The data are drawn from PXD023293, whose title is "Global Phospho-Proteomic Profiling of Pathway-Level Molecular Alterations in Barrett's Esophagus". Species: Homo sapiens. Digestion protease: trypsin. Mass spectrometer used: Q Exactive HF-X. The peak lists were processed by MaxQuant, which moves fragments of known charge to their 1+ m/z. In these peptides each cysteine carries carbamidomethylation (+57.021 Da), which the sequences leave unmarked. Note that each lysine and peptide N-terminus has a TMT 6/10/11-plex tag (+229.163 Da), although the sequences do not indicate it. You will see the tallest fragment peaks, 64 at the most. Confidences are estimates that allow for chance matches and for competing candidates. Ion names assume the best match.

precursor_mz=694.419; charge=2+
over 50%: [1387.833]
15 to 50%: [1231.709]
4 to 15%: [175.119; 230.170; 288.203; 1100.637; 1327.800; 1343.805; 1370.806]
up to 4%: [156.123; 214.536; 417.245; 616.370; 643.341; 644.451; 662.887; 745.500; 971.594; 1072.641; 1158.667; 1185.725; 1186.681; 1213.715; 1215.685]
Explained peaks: 175.119 y1 +R, 288.203 y2 +I, 417.245 y3 +E, 643.341 y5 +PE, 644.451 b2 +GK, 745.500 b3 +T, 971.594 b5 +PE, 1100.637 b6 +E, 1213.715 b7 +I, 1072.641 a6, 1185.725 a7, 1387.833 p, 230.170 intact tag
Leading candidate: GKTPEEIR - almost certain, 99%
Monoisotopic mass: 1386.8237 Da
Intensity explained: 72%
Bonds covered: 5 of 7
Protein's organism: Homo sapiens